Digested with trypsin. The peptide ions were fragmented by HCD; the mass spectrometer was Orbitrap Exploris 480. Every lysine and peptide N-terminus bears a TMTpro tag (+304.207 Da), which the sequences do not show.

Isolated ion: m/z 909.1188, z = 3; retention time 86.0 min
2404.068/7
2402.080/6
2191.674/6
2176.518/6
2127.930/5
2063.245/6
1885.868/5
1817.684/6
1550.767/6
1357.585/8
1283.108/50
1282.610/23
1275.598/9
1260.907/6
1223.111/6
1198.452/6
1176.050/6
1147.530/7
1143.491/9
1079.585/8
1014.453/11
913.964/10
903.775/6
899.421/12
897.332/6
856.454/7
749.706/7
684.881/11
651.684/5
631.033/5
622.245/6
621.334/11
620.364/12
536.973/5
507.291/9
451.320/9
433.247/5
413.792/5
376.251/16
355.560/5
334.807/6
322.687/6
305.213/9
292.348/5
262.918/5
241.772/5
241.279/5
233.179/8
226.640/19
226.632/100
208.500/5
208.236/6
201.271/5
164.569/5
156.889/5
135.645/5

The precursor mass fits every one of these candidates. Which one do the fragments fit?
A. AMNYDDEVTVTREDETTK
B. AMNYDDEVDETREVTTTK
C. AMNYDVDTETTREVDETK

B = AMNYDDEVDETREVTTTK.

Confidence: 99%
Marked peaks:
305.213  tag ion
376.251  b(1)
451.320  y(1)
507.291  b(2)
620.364  y(8)²⁺
621.334  b(3)
684.881  y(9)²⁺
856.454  y(12)²⁺
899.421  b(5)
913.964  y(13)²⁺
1014.453  b(6)
1143.491  b(7)
1357.585  b(9)